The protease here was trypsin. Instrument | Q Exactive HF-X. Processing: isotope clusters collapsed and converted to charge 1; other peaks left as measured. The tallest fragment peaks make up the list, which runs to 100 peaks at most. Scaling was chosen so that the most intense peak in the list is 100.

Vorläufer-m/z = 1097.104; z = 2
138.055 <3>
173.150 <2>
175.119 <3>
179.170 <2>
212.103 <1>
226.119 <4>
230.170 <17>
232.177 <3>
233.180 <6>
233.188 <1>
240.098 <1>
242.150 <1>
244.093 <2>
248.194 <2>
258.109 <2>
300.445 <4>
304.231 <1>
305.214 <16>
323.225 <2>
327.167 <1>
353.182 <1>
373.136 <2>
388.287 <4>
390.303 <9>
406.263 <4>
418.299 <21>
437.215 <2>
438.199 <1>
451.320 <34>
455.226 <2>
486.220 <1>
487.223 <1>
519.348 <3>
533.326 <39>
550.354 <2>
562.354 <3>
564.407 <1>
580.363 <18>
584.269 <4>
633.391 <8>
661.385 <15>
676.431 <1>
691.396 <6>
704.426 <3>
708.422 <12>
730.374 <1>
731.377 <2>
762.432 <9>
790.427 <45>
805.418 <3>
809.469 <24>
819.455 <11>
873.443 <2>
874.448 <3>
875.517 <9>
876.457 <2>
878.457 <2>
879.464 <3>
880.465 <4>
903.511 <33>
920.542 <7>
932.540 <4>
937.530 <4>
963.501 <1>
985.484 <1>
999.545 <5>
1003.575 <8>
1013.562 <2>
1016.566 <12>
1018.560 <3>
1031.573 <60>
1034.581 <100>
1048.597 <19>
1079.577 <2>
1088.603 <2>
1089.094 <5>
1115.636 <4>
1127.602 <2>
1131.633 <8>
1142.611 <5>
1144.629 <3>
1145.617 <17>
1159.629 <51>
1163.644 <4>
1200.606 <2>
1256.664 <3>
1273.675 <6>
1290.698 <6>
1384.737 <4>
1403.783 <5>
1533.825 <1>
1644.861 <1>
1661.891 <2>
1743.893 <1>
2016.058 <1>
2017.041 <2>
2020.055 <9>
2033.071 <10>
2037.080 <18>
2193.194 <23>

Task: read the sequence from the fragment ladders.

The precursor m/z of 1097.104 at charge 2+ translates to a neutral mass of 2192.193 Da.

y ladder, starting at 19.018 for water plus a proton, read from the C-terminus:
y1 451.320: +432.302 = K(+304.21)
y2 580.363: +129.043 = E
y3 708.422: +128.059 = Q
y4 809.469: +101.047 = T
y5 937.530: +128.061 = Q
y6 1034.581: +97.051 = P
y8 1290.698: +256.117 = possibly Q + Q
y9 1403.783: +113.085 = L/I
Between the last y ion and the whole peptide (MH+): 789.42 = a stretch of undetermined residues

The b-ion series, read from the N-terminus, with a start of 1.007 (one proton):
b1 418.299: +417.292 = L/I with the terminal +304.21
b2 533.326: +115.027 = D
b3 661.385: +128.059 = Q
b4 790.427: +129.042 = E
b5 903.511: +113.084 = L/I
b6 1031.573: +128.062 = Q
b7 1159.629: +128.056 = Q
b9 1384.737: +225.108 = perhaps P + Q (order unknown)

Sequence matched: [+304.2071]-LDQELQQPQTQEK[+304.2071] (theoretical mass 2192.193 Da). Note that the steps do not separate L from I.

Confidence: very strong
Assignments: 451.32 is y1 | 580.36 is y2 | 708.42 is y3 | 809.47 is y4 | 937.53 is y5 | 1034.58 is y6 | 1290.70 is y8 | 1403.78 is y9 | 418.30 is b1 | 533.33 is b2 | 661.39 is b3 | 790.43 is b4 | 903.51 is b5 | 1031.57 is b6 | 1159.63 is b7 | 1384.74 is b9 | 562.35 is y2-H2O | 691.40 is y3-NH3 | 1016.57 is y6-H2O | 1144.63 is y7-H2O | 1145.62 is y7-NH3 | 1273.68 is y8-NH3 | 1013.56 is b6-H2O | 1142.61 is b7-NH3 | 390.30 is a1 | 633.39 is a3 | 762.43 is a4 | 875.52 is a5 | 1003.58 is a6 | 1131.63 is a7 | 2193.19 is precursor | 226.12 is internal QP | 240.10 is internal QE-H2O | 242.15 is internal LQ | 244.09 is internal DQ | 258.11 is internal QE | 327.17 is internal PQT | 373.14 is internal DQE | 455.23 is internal QPQT | 486.22 is internal DQEL | 584.27 is internal PQTQE | 305.21 is tag ion